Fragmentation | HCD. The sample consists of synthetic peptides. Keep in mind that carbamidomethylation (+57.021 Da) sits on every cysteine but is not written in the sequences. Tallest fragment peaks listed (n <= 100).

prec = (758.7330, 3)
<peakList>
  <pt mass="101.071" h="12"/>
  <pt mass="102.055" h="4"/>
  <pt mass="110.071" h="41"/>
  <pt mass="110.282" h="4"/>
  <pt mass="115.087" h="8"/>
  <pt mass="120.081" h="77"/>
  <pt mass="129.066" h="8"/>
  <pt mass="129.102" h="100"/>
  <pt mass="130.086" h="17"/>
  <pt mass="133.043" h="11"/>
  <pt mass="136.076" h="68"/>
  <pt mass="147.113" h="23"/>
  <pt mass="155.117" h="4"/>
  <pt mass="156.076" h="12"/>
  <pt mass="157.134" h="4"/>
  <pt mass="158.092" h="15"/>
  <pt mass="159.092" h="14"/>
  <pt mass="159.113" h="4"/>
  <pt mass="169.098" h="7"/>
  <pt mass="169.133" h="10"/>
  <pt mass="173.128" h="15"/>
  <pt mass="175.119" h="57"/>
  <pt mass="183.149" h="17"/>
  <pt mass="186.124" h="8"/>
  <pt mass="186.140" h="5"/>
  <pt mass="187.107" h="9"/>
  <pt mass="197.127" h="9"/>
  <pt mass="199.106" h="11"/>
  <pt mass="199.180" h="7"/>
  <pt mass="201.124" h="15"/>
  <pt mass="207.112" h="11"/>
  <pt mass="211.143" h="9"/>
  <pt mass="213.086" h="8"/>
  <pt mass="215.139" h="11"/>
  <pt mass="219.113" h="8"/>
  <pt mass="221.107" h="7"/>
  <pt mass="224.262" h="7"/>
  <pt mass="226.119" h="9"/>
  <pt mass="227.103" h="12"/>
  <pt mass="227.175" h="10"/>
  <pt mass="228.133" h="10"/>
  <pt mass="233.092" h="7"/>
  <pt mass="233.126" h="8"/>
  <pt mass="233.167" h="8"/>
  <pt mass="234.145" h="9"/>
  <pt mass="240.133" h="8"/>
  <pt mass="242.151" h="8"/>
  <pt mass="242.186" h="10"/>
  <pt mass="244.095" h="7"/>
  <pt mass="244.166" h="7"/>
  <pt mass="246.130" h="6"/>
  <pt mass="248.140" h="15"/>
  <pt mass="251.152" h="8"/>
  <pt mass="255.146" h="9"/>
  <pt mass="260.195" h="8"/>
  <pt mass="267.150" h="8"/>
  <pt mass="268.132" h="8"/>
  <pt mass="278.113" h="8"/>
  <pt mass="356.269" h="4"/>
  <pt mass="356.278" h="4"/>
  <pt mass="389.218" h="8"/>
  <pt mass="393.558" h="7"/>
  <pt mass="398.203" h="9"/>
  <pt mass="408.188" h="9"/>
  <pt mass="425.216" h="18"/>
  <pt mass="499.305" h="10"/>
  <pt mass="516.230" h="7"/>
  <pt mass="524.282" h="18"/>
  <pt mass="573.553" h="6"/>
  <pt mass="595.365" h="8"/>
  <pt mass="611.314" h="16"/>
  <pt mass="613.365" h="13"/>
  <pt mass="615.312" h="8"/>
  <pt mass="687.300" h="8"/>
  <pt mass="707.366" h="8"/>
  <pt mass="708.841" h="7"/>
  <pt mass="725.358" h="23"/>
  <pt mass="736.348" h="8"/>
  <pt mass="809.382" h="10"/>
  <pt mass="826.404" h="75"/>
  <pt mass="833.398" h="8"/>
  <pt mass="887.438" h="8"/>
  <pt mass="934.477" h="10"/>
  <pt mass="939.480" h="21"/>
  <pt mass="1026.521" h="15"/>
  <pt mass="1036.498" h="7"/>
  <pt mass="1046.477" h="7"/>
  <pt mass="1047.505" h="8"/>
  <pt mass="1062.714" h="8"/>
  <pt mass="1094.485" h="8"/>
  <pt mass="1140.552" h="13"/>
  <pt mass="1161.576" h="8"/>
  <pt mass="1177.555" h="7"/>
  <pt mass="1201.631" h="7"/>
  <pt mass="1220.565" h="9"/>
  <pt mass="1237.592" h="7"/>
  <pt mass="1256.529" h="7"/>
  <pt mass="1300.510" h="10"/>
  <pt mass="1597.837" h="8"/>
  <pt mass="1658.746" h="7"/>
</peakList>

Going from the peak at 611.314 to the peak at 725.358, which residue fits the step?
They sit 114.044 apart, and that matches asparagine (N) (residue mass 114.043).

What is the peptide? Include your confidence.
QFLKLINYNNSITNSVYSR
Confidence: 99%

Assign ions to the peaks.
101.071 -> a1, 120.081 -> immonium F, 136.076 -> immonium Y, 158.092 -> y1-NH3, 175.119 -> y1, 248.140 -> a2, 389.218 -> b3, 408.188 -> y3-NH3, 425.216 -> y3, 499.305 -> b4-H2O, 524.282 -> y4, 611.314 -> y5, 613.365 -> b5-NH3, 725.358 -> y6, 809.382 -> y7-NH3, 826.404 -> y7, 934.477 -> y16-H2O++, 939.480 -> y8, 1026.521 -> y9, 1237.592 -> y11-NH3

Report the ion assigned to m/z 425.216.
m/z 425.216, ion y3, the last 3 residues (YSR), charge 1+.

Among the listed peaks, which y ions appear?
y1, y3, y4, y5, y6, y7, y8 and y9.

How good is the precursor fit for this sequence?
By calculation the m/z is 758.7341, which means an error of -1.4 ppm.

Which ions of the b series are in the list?
b3.